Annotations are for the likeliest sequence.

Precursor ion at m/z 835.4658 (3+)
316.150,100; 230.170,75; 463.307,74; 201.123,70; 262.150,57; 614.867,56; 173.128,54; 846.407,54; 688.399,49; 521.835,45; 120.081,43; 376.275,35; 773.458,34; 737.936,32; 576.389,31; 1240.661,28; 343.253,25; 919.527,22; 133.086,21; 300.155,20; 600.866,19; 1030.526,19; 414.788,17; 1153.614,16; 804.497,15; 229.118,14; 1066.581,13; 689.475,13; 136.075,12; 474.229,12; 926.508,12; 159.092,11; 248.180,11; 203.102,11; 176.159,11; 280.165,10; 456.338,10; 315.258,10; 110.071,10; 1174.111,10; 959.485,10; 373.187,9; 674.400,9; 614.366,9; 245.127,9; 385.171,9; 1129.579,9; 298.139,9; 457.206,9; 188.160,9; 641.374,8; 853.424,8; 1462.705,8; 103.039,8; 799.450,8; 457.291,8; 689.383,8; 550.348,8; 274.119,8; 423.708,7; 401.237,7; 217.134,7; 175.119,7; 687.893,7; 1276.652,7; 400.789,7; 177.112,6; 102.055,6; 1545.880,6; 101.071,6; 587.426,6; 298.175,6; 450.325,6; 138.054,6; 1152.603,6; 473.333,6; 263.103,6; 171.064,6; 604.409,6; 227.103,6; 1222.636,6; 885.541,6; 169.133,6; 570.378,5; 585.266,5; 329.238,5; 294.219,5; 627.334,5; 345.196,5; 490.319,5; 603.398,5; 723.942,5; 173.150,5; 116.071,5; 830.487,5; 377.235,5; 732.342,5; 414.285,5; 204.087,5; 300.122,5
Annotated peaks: 175.12 y1 +R, 262.15 y2 +S, 474.23 y4 +PD, 846.41 y7 +PFQ, 423.71 y7++, 959.49 y8 +L, 1030.53 y9 +A, 1129.58 y10 +V, 1276.65 y11 +F, 1462.71 y13 +GE, 587.43 b1 +[TMT6plex]-K[TMT6plex], 294.22 b1++, 414.79 b3++ +LQ, 521.84 b5++ +VD, 550.35 b6++ +G, 614.87 b7++ +E, 688.40 b8++ +F, 737.94 b9++ +V, 1545.88 b10 +A, 773.46 b10++, 245.13 y2-NH3, 457.21 y4-NH3, 585.27 y5-NH3, 373.19 int PFQ, 101.07 imm. Q, 102.06 imm. E, 120.08 imm. F, 230.17 cleaved tag
Sequence: [TMT6plex]-K[TMT6plex]LQVDGEFVALPFQPDSR
P(correct): 0.99
Modifications: a TMT 6/10/11-plex tag on the N-terminus and a TMT 6/10/11-plex tag on K1 | Molecular formula: C109[13C]8H184N26[15N]2O32 | Share of listed intensity explained: 39% | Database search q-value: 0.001 | Protein: Fc gamma binding protein (FCGBP, A0A3Q2I7S8) | Protein positions: 1849-1866 | Taxon: Equus caballus | Precursor neutral mass: 2503.376 Da

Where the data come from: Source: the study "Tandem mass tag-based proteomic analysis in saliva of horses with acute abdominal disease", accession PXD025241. Sample origin: Equus caballus. Digestion enzyme: trypsin. What were the spectra measured on? Q Exactive Plus.